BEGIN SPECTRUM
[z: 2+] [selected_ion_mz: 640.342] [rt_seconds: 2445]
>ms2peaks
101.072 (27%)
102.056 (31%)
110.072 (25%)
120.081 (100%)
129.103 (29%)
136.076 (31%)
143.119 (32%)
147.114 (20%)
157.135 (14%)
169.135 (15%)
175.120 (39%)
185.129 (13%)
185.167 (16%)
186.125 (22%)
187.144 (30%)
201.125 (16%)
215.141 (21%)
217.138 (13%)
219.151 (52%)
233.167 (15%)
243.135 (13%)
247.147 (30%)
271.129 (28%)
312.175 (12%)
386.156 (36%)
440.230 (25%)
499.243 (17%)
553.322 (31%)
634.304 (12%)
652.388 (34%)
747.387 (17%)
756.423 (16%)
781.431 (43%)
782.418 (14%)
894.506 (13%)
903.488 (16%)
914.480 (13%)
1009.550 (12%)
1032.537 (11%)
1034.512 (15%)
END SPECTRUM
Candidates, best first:
1. (+27.99)-LEDLEVIQHR: 90%
Modified residues: formylation on the N-terminus; Formula: C55H90N16O19; Calculated monoisotopic mass: 1278.6568 Da; Bonds covered: 8 of 9; Protein: Spectrin beta chain, non-erythrocytic 1 (SPTBN1, Q01082); Position in protein: 881-890; Organism: Homo sapiens; Neutral mass: 1278.669 Da
Fragment annotation: y1 (175.120), y2 (312.175), y3 (440.230), y4 (553.322), y5 (652.388), y6 (781.431), y7 (894.506), y8 (1009.550), b2 (271.129), b3 (386.156), b4 (499.243), a2 (243.135), imm Q (101.072), imm E (102.056), imm H (110.072)

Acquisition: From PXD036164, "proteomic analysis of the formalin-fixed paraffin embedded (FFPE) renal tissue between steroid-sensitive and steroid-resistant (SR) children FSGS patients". The sample was prepared from Homo sapiens. The sample: material: kidney biopsy, formalin-fixed paraffin-embedded; clinical group: focal segmental glomerulosclerosis (children). The digest was prepared with trypsin. The spectra come from Q Exactive HF, and fragmentation was by HCD.